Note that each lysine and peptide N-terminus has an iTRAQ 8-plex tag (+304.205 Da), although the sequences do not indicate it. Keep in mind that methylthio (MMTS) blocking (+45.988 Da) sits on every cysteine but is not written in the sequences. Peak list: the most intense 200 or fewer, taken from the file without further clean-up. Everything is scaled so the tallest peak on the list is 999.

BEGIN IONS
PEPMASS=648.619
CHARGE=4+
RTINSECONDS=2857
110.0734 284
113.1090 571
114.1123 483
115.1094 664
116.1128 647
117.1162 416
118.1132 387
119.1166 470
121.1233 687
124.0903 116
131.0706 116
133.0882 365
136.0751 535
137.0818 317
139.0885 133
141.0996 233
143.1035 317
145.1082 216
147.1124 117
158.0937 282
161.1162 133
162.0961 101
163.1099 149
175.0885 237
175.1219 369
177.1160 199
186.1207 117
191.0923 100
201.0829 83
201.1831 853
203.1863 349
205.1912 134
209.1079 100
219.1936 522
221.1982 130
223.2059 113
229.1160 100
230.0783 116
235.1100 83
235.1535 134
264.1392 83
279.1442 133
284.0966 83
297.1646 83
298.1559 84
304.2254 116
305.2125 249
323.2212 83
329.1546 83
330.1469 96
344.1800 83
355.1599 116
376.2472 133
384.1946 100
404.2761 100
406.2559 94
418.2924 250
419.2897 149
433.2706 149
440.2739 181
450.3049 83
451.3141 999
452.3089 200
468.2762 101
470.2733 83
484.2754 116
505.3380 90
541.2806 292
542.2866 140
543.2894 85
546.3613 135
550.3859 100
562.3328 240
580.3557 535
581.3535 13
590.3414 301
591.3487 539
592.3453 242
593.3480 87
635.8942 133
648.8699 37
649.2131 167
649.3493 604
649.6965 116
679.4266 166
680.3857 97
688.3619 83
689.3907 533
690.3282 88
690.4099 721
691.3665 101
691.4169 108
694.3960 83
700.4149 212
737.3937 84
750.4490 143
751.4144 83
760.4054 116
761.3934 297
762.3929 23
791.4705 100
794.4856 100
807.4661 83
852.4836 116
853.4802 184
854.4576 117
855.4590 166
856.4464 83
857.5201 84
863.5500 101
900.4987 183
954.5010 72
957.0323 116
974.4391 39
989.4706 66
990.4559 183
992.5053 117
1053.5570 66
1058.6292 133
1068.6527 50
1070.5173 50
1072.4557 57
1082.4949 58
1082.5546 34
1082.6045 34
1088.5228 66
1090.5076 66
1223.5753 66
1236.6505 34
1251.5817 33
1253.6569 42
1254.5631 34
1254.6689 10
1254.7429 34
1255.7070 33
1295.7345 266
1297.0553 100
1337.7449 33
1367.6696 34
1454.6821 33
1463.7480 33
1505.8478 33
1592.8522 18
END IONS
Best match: AGLLAGDRLVEVNGENVEK, probability 0.90
PTMs: only the fixed ones; Formula: C98[13C]14H191N31[15N]2O36; Monoisotopic mass: 2590.4540 Da; Cleavages seen: 9 of 18; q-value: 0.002; Protein match: Na(+)/H(+) exchange regulatory cofactor NHE-RF1 (NHERF1, O14745); Protein positions: 51-69; Neutral mass: 2590.447 Da
Fragment annotation: 113.1090 -> tag reporter, 114.1123 -> tag reporter, 115.1094 -> tag reporter, 116.1128 -> tag reporter, 117.1162 -> tag reporter, 118.1132 -> tag reporter, 119.1166 -> tag reporter, 305.2125 -> cleaved tag, 376.2472 -> b(1), 433.2706 -> b(2), 451.3141 -> y(1), 546.3613 -> b(3), 580.3557 -> y(2), 581.3535 -> y(2)+i, 635.8942 -> b(10)^2, 679.4266 -> y(3), 700.4149 -> b(11)^2, 957.0323 -> b(16)^2, 1058.6292 -> b(8)

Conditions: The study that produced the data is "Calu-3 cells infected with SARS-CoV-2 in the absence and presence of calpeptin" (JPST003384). Species sampled: Homo sapiens. Experimental condition: strain: Calu-3; material: cells. Protein cleavage by trypsin. The instrument was TripleTOF 5600.